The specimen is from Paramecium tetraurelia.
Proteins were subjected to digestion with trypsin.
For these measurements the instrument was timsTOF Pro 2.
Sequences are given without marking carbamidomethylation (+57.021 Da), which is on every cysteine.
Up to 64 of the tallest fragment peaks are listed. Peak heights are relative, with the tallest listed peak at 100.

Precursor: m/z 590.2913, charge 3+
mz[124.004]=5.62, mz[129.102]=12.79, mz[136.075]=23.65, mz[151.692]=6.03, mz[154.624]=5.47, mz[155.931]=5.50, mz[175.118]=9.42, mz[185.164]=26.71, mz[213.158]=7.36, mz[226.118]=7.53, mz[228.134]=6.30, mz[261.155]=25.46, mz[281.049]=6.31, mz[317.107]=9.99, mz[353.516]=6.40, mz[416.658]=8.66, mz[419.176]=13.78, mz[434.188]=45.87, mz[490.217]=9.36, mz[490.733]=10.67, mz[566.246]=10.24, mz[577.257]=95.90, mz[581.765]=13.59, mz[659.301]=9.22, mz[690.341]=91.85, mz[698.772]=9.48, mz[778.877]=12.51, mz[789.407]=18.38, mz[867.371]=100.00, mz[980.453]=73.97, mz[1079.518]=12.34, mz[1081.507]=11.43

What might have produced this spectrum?
GHSHFVSDLVLSNDNK
Probability: 99%

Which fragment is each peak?
y1-H2O at 129.102, int LV-CO at 185.164, int LV at 213.158, y2 at 261.155, int SND at 317.107, b4 at 419.176, b8 2+ at 434.188, y4 at 490.217, b9 2+ at 490.733, b5 at 566.246, y5 at 577.257, y6 at 690.341, y14-H2O 2+ at 778.877, y7 at 789.407, b8 at 867.371, b9 at 980.453, b10 at 1079.518

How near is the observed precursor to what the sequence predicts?
Theoretical m/z = 590.2919, thus error = -1.1 ppm.

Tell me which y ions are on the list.
y2, y4, y5, y6 and y7.